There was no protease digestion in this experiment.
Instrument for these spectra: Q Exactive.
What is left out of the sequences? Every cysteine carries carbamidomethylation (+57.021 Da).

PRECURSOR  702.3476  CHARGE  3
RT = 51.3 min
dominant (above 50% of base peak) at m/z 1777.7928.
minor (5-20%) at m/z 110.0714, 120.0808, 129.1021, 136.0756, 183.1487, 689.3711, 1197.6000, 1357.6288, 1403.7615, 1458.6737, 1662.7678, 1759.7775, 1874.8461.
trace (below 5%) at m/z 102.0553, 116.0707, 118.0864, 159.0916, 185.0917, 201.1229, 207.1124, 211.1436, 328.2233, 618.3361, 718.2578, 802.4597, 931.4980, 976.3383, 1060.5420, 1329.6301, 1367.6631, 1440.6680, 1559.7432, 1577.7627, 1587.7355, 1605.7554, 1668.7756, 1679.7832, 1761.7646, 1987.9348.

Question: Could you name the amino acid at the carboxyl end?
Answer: Residue: valine (V).

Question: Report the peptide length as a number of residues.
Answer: Its length is 18 residues.

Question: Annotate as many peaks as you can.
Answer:
y1+ +V 118.0864
y3+ +PI 328.2233
b5+ 618.3361
b6+ +A 689.3711
b7+ +I 802.4597
b8+ +E 931.4980
b9+ +E 1060.5420
b10+ +H 1197.6000
b11+ +C 1357.6288
b12+ +T 1458.6737
b13+ +F 1605.7554
b14+ +G 1662.7678
b15+ +D 1777.7928
b16+ +P 1874.8461
b17+ +I 1987.9348
b12-H2O+ 1440.6680
b13-H2O+ 1587.7355
b15-H2O+ 1759.7775
a11+ 1329.6301
int PI-CO 183.1487
int PI 211.1436
immonium E 102.0553
immonium H 110.0714
immonium F 120.0808
immonium Y 136.0756

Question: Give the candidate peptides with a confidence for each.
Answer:
1) ARYNLAIEEHCTFGDPIV (fairly high)

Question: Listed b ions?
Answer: b5, b6, b7, b8, b9, b10, b11, b12, b13, b14, b15, b16 and b17.

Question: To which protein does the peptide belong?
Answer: Cathepsin Z (CTSZ, Q9UBR2), residues 286 to 303.